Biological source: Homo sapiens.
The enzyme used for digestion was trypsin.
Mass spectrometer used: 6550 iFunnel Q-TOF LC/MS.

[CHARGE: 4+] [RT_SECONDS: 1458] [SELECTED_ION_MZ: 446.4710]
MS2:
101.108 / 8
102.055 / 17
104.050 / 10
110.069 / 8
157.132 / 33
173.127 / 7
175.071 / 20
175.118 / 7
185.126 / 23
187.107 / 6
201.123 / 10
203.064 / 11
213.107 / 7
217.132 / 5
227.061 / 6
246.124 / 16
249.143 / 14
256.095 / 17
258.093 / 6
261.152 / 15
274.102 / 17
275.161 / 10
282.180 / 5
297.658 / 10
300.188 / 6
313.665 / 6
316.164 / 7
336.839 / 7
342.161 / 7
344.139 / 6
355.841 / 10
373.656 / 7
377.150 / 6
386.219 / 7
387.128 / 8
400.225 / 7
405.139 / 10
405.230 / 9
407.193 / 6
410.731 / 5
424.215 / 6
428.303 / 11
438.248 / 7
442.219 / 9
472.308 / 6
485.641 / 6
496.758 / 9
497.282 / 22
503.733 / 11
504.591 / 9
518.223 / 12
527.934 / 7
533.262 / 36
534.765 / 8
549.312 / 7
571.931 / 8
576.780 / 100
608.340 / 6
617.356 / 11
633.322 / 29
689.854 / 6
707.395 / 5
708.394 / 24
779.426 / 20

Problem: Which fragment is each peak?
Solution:
Imm-M: 104.05
Imm-H: 110.07
internal-LS-CO: 173.13
a2+: 175.07
internal-LS: 201.12
b2+: 203.06
b3-H2O+: 256.10
y2+: 261.15
b3+: 274.10
internal-AML: 316.16
y8+++: 336.84
y9+++: 355.84
b4-H2O+: 387.13
b4+: 405.14
parent-NH3++++: 442.22
b5+: 518.22
y9++: 533.26
y10++: 576.78
y11++: 633.32
y12++: 689.85

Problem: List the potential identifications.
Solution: DSAMLLSGC(+57.02)SHLLHNK - confident

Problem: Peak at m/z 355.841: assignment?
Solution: The peak at m/z 355.841 comes from y9+++, that is, the last 9 residues (GCSHLLHNK), charge 3+.

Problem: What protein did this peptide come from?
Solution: UDP-glucuronosyltransferase 1A1 (UGT1A1, P22309), residues 119 to 134.

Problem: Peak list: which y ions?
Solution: y2, y8, y9, y10, y11 and y12.